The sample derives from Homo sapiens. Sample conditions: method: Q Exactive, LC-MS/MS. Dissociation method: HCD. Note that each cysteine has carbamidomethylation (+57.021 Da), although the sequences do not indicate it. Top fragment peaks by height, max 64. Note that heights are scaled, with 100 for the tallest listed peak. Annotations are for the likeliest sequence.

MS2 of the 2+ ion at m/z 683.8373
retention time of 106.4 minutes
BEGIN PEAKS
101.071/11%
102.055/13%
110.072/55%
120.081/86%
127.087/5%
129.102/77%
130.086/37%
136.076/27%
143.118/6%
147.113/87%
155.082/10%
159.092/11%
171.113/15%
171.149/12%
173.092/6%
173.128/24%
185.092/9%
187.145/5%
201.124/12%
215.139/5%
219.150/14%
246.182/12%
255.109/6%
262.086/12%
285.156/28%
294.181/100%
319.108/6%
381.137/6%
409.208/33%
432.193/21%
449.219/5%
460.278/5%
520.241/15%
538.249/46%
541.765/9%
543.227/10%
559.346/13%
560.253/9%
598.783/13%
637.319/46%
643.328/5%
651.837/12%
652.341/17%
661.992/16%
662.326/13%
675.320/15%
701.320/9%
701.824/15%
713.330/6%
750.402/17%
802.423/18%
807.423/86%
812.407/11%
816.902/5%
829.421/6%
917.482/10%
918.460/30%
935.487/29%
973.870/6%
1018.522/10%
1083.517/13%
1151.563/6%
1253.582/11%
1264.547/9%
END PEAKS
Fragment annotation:
101.071 Q immonium
102.055 E immonium
120.081 F immonium
129.102 y1-H2O
130.086 y1-NH3
143.118 a2
147.113 y1
171.113 b2
262.086 int NM[Oxidation]
285.156 b3
294.181 y2
319.108 int GNM[Oxidation]
409.208 y3
432.193 b4
520.241 y4-H2O
538.249 y4
541.765 y9++
543.227 b5-NH3
560.253 b5
598.783 y10++
637.319 y5
651.837 precursor-CH4SO++
652.341 precursor-CH4SO++ M+1
675.320 precursor-NH3++
713.330 b7-NH3
750.402 y6
807.423 y7
812.407 b8-NH3
829.421 b8
917.482 y8-H2O
918.460 y8-NH3
935.487 y8
1018.522 y9-CH4SO
1253.582 y11
Rank 1: LGNM[Oxidation]QGLVEDFK 0.99
Modifications: oxidation on M4 | Molecular formula: C59H95N15O20S | Calculated mass: 1365.6599 Da | Error: +0.1 ppm | Explained intensity: 72% | Backbone bonds with an ion: 11 of 11 | Organism: Homo sapiens | Order not shown by the fragments: none